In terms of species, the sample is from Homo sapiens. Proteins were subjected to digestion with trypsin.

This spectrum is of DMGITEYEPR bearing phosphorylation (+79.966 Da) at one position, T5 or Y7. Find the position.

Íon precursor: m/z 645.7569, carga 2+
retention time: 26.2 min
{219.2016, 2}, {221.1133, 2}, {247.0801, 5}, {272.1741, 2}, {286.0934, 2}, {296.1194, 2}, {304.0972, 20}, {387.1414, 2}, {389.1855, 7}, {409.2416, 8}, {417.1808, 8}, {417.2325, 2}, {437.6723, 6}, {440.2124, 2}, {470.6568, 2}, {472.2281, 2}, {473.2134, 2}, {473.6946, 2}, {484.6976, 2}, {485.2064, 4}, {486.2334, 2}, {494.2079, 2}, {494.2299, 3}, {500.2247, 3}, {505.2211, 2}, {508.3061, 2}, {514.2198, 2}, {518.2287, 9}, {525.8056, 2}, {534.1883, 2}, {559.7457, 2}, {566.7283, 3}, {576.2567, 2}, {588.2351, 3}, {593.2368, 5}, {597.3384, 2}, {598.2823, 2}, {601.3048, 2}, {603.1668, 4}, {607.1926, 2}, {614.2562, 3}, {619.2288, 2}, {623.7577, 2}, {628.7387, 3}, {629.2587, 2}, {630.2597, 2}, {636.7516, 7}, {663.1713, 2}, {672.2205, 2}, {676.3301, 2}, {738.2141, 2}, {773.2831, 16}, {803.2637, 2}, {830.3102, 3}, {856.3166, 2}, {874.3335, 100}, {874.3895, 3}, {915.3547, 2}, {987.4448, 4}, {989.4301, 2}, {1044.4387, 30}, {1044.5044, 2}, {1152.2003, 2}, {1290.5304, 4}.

Supporting ion data: y5++ at 387.1414, b5 at 518.2287 and y5 at 773.2831. Fit: Y7, not T5. Site = Y7; peptide = DMGITEY(+79.97)EPR.

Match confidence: 99%
Marked peaks:
874.3335: y6
1044.4387: y8
304.0972: b3
773.2831: y5
518.2287: b5
417.1808: b4
636.7516: prec-H2O++
389.1855: a4
437.6723: y6++
603.1668: int(TEY(+79.97)E)
485.2064: y7-H2O++
500.2247: b5-H2O
588.2351: y9++
514.2198: y8-NH3++
856.3166: y6-H2O
387.1414: y5++
272.1741: y2
494.2079: y7++
629.2587: b6-H2O